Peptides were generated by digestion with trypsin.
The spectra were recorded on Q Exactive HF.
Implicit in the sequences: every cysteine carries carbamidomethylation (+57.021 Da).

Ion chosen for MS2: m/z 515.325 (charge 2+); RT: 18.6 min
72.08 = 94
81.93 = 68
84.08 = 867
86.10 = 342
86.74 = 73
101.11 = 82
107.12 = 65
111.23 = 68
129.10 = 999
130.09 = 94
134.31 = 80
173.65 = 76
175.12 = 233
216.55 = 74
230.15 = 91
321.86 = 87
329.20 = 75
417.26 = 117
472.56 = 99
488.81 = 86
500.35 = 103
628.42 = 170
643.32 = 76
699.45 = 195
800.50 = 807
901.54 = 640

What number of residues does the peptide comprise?
It contains 9 residues.

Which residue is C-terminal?
The residue is arginine (R).

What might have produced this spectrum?
1. KTTAQVLIR, probability 99%

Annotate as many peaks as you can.
72.08 [immonium V], 84.08 [immonium K-NH3], 86.10 [immonium L/I], 101.11 [a1], 175.12 [y1], 230.15 [b2], 500.35 [y4], 628.42 [y5], 699.45 [y6], 800.50 [y7], 901.54 [y8]

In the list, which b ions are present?
b2.

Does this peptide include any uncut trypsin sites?
1, namely after K1.

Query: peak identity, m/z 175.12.
That's y1 at m/z 175.12, in other words the last residue (R), charge 1+.